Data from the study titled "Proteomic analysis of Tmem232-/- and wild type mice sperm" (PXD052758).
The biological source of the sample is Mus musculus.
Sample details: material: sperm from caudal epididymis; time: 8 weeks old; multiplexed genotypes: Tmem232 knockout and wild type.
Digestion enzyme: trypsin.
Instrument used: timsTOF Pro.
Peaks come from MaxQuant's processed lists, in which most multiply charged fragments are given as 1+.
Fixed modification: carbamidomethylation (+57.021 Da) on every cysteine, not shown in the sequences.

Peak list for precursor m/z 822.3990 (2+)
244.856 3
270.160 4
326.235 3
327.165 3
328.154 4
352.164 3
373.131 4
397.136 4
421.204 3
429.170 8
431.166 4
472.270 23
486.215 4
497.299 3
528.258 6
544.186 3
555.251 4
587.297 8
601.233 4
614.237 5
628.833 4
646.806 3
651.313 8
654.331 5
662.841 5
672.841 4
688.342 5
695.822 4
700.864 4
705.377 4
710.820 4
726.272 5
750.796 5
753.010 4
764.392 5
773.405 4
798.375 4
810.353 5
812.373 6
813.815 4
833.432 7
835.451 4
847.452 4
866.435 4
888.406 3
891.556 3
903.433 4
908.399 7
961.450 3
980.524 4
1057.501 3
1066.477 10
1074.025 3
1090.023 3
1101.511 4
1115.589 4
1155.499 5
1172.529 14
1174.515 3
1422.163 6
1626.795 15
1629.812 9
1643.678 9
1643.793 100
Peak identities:
y4 472.270
y5 +D 587.297
y7 +FV 833.432
y8 +F 980.524
b8 1057.501
b9 +D 1172.529
b9-NH3 1155.499
prec 1643.793
Putative IDs:
1. KENEYFFVDPDLK (confidence 90%)
Backbone bonds with an ion: 4 of 12
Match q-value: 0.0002
Species: Mus musculus
Neutral mass: 1642.783 Da